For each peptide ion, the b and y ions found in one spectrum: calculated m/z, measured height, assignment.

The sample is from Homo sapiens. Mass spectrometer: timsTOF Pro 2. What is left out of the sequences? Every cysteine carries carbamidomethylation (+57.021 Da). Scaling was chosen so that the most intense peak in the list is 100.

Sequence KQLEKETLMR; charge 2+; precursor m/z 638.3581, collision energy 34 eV
  pico 370.24 intens. 49 (b3)
  pico 419.24 intens. 14 (y3)
  pico 499.29 intens. 13 (b4)
  pico 520.29 intens. 96 (y4)
  pico 627.38 intens. 100 (b5)
  pico 649.33 intens. 32 (y5)
  pico 777.43 intens. 95 (y6)
  pico 906.47 intens. 61 (y7)
  pico 970.56 intens. 30 (b8)
  pico 1019.56 intens. 65 (y8)
  pico 1101.60 intens. 61 (b9)
  pico 1147.61 intens. 61 (y9)

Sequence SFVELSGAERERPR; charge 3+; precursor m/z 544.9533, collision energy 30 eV
  pico 272.17 intens. 54 (y2)
  pico 334.18 intens. 7 (b3)
  pico 421.73 intens. 13 (y6^2)
  pico 457.25 intens. 53 (y7^2)
  pico 463.22 intens. 17 (b4)
  pico 485.76 intens. 63 (y8^2)
  pico 529.28 intens. 15 (y9^2)
  pico 585.82 intens. 100 (y10^2)
  pico 650.34 intens. 96 (y11^2)
  pico 699.88 intens. 29 (y12^2)
  pico 773.41 intens. 37 (y13^2)
  pico 970.52 intens. 7 (y8)

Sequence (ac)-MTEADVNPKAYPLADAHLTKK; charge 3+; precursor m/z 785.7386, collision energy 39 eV
  pico 376.26 intens. 38 (y3)
  pico 404.15 intens. 84 (b3)
  pico 547.32 intens. 48 (y10^2)
  pico 590.21 intens. 52 (b5)
  pico 697.44 intens. 14 (y6)
  pico 812.46 intens. 30 (y7)
  pico 941.02 intens. 17 (y17^2)
  pico 976.53 intens. 14 (y18^2)
  pico 996.58 intens. 14 (y9)
  pico 1041.05 intens. 100 (y19^2)
  pico 1091.58 intens. 36 (y20^2)
  pico 1099.51 intens. 36 (b10)
  pico 1262.57 intens. 33 (b11)

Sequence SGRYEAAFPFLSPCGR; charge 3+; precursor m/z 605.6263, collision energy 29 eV
  pico 418.71 intens. 50 (y7^2)
  pico 441.71 intens. 39 (b8^2)
  pico 467.23 intens. 41 (y8^2)
  pico 489.22 intens. 82 (y4)
  pico 490.24 intens. 38 (b9^2)
  pico 540.77 intens. 73 (y9^2)
  pico 576.26 intens. 97 (y5)
  pico 664.30 intens. 30 (b6)
  pico 689.34 intens. 83 (y6)
  pico 735.34 intens. 59 (b7)
  pico 836.41 intens. 32 (y7)
  pico 882.41 intens. 100 (b8)
  pico 933.46 intens. 70 (y8)
  pico 1126.53 intens. 17 (b10)